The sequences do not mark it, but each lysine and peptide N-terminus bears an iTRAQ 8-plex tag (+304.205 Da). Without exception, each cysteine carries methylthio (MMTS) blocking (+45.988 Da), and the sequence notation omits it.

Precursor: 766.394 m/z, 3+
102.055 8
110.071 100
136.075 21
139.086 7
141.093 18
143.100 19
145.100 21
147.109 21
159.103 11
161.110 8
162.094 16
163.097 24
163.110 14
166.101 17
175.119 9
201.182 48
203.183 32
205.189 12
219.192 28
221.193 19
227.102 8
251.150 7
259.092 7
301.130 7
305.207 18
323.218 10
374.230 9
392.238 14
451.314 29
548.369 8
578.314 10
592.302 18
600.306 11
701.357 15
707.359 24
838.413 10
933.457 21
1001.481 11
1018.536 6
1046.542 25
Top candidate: SWEPELHIYHTCK
How sure: very strong
Modified residues: only the fixed ones
Formula: C90[13C]14H157N25[15N]2O27S2
Protein match: Protein-L-isoaspartate(D-aspartate) O-methyltransferase (Pcmt1, A0A0V1FCW9)
Residues: 317-329
Species: Trichinella pseudospiralis
Peaks accounted for: imm(E) = 102.055, imm(H) = 110.071, imm(Y) = 136.075, EP internal = 227.102, LH internal = 251.150, whole tag = 305.207, b1 = 392.238, y1 = 451.314, b2 = 578.314, b7^2 = 592.302, y2 = 600.306, y3 = 701.357, b3 = 707.359, y4 = 838.413, b5 = 933.457, y5 = 1001.481, a6 = 1018.536, b6 = 1046.542

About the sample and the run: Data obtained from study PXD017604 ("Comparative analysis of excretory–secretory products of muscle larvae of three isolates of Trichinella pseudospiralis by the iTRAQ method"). Material from Trichinella pseudospiralis was analysed. Excretory-secretory products of muscle larvae from three geographic isolates of Trichinella pseudospiralis (Russia, USA, Australia) were compared by iTRAQ-based quantitative proteomics. Each isolate was labelled with two iTRAQ channels, and all six were pooled, so every run holds all isolates. Sample conditions: material: excretory-secretory products of muscle larvae; time: muscle larva stage; isolates mixed: USA, Australia, Russia (2 channels each). The sample was digested using trypsin. Which instrument? Q Exactive.